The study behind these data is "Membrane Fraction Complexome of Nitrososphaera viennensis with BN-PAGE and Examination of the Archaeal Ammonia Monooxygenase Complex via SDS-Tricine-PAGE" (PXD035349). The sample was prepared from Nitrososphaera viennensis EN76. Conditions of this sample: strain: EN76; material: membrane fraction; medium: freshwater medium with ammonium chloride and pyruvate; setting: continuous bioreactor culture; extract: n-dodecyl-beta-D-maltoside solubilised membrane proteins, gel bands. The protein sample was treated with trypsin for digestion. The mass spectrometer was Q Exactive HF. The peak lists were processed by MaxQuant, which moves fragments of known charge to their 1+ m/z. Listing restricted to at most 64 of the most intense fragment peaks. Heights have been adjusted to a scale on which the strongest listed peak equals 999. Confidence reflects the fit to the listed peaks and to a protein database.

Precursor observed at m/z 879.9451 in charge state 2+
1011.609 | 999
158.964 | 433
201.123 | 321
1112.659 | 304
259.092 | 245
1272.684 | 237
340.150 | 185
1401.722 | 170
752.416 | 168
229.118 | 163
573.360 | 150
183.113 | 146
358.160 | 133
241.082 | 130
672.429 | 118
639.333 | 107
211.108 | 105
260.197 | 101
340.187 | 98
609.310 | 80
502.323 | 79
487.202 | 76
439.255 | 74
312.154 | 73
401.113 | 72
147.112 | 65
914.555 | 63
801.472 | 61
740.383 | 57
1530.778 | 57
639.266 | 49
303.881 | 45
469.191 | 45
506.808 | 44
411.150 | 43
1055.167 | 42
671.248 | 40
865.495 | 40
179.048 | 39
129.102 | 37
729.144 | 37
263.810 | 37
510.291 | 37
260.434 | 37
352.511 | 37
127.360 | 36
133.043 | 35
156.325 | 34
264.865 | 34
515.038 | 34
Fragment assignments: 1011.61 = y9+, 201.12 = a2+, 1112.66 = y10+, 259.09 = int EE, 1272.68 = y11+, 340.15 = b3-H2O+, 1401.72 = y12+, 229.12 = b2+, 573.36 = y5+, 358.16 = b3+, 241.08 = int EE-H2O, 672.43 = y6+, 639.33 = int PLEVAE, 211.11 = b2-H2O+, 260.20 = y2+, 340.19 = int PLE, 502.32 = y4+, 487.20 = b4+, 439.26 = int PLEV, 147.11 = y1+, 914.56 = y8+, 801.47 = y7+, 1530.78 = y13+, 469.19 = b4-H2O+, 129.10 = y1-H2O+, 510.29 = int PLEVA, 133.04 = Imm-C(cam)
Suggested sequence: EVEEC[+57.0215]TPLEVAEILK 0.99
Molecular formula: C76H127N17O28S; Calculated mass: 1757.8757 Da; Precursor error: -0.0 ppm; Backbone bonds with an ion: 12 of 14; From protein: DNA primase DnaG (dnaG, A0A060HGP2); Organism: Nitrososphaera viennensis; Precursor neutral mass: 1757.876 Da; Residues whose order the peaks leave open: E1-V2, E12-I13